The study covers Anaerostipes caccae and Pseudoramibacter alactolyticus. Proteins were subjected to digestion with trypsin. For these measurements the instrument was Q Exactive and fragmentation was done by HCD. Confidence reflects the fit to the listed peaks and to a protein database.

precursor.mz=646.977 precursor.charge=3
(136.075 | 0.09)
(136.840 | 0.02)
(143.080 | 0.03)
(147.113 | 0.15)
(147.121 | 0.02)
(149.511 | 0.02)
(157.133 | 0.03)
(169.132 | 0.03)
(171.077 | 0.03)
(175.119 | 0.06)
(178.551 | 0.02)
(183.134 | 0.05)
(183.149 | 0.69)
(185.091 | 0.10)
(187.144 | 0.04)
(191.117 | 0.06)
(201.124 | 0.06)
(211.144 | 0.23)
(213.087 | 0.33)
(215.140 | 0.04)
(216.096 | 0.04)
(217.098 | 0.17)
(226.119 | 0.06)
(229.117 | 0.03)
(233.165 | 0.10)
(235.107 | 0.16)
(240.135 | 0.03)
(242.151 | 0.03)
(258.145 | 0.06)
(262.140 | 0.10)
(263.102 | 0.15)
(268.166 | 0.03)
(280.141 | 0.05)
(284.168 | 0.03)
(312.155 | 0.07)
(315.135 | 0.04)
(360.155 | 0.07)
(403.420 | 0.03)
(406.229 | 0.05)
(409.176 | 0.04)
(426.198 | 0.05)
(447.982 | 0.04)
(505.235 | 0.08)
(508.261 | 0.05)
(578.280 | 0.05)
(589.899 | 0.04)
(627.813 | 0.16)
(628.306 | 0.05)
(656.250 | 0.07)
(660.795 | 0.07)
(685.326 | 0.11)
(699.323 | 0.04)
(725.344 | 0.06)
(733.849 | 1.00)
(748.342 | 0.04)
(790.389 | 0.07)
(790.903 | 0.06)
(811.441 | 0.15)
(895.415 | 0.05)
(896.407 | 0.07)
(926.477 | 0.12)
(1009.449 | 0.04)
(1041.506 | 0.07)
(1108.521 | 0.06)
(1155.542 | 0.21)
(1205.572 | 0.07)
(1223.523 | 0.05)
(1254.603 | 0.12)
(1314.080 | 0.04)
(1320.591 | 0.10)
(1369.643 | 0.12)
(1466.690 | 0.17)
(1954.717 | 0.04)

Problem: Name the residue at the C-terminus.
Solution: Lysine [K].

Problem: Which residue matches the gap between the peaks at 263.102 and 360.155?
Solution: The distance between the peaks is 97.053, which fits the residue mass of proline (P), 97.053.

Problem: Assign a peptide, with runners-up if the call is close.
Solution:
  FDPLPDVNDDFRFVDK, 0.99

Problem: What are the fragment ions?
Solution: y1 (147.113) | PL-CO internal (183.149) | DP-CO internal (185.091) | PL internal (211.144) | DP internal (213.087) | a2 (235.107) | y2 (262.140) | b2 (263.102) | PDV internal (312.155) | b3 (360.155) | y6 2+ (406.229) | PDVN internal (426.198) | y9 2+ (578.280) | y10 2+ (627.813) | PDVNDD internal (656.250) | b6 (685.326) | y12-NH3 2+ (725.344) | y12 2+ (733.849) | y13 2+ (790.389) | y6 (811.441) | y7 (926.477) | y8 (1041.506) | y9 (1155.542) | y10 (1254.603) | y11 (1369.643) | y12 (1466.690)

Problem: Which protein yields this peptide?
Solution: Elongation factor G (fusA, E6MJ20, Pseudoramibacter alactolyticus), residues 508 to 523.

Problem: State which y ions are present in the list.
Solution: y1, y2, y6, y7, y8, y9, y10, y11, y12 and y13.